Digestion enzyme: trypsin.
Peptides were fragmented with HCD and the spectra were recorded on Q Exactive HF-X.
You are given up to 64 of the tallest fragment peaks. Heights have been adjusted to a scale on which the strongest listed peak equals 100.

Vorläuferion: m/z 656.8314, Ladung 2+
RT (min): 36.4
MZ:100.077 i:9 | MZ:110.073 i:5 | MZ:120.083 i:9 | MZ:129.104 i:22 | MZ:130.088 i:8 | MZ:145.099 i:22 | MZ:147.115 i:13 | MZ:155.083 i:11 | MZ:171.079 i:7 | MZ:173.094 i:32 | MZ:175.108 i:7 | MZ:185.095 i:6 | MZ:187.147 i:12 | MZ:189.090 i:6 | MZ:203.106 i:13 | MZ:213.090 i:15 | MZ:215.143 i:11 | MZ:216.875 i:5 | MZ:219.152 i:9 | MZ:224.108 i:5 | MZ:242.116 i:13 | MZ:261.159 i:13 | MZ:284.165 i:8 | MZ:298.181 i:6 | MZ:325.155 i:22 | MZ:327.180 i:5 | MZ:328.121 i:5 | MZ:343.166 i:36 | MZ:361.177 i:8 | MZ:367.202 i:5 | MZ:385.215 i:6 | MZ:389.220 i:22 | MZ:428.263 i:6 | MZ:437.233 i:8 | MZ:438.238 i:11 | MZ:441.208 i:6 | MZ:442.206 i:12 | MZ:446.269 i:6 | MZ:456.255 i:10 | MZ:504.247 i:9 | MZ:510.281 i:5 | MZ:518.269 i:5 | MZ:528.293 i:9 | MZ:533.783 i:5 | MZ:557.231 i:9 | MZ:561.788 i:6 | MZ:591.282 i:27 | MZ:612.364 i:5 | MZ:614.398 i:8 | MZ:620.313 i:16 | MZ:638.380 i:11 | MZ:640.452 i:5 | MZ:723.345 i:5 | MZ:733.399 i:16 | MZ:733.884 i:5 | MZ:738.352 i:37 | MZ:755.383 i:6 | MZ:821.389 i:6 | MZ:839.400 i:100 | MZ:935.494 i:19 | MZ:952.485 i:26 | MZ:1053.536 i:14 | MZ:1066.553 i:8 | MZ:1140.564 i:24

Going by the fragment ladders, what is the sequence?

The precursor sits at m/z 656.8314 with charge 2+, so the neutral mass is 1311.648 Da.

The y-ion series, read from the C-terminus, with a start of 19.018 (water plus a proton):
y1 147.115: +128.097 = K
y2 261.159: +114.044 = N
y? 389.220: +128.061 = possibly Q, or A + G
y? 504.247: +115.027 = D
y? 591.282: +87.035 = S
y? 738.352: +147.070 = F
y? 839.400: +101.048 = T
y? 952.485: +113.085 = L/I
y? 1053.536: +101.051 = T
y? 1140.564: +87.028 = S
From: last y ion; to: whole peptide (MH+); difference: 172.09 = possibly A + T

With a proton (1.007) as the starting point, the b ladder from the N-terminus reads:
b2 173.094: +172.087 = possibly A + T
b4 361.177: +188.083 = possibly S + T

What the steps support is <gap 172.087>STLTFSD<gap 128.061>NK; they leave the rest open. L stands for leucine or isoleucine, which have the same mass.

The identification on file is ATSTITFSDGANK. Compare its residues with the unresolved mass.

AT accounts for the 172.087 gap (calc. 172.085).
GA accounts for the 128.061 gap (calc. 128.059).
The whole peptide comes to 1311.631 Da, against 1311.648 measured.

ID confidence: 99%
Peaks accounted for:
  120.083 imm. F
  129.104 y1-H2O+
  130.088 y1-NH3+
  145.099 a2+
  147.115 y1+
  155.083 b2-H2O+
  171.079 internal TS-H2O
  173.094 b2+
  187.147 internal TI-CO
  189.090 internal TS
  215.143 internal TI
  242.116 b3-H2O+
  261.159 y2+
  343.166 b4-H2O+
  361.177 b4+
  389.220 y4+
  456.255 b5-H2O+
  504.247 y5+
  518.269 y10-H2O++
  591.282 y6+
  738.352 y7+
  821.389 y8-H2O+
  839.400 y8+
  952.485 y9+
  1053.536 y10+
  1140.564 y11+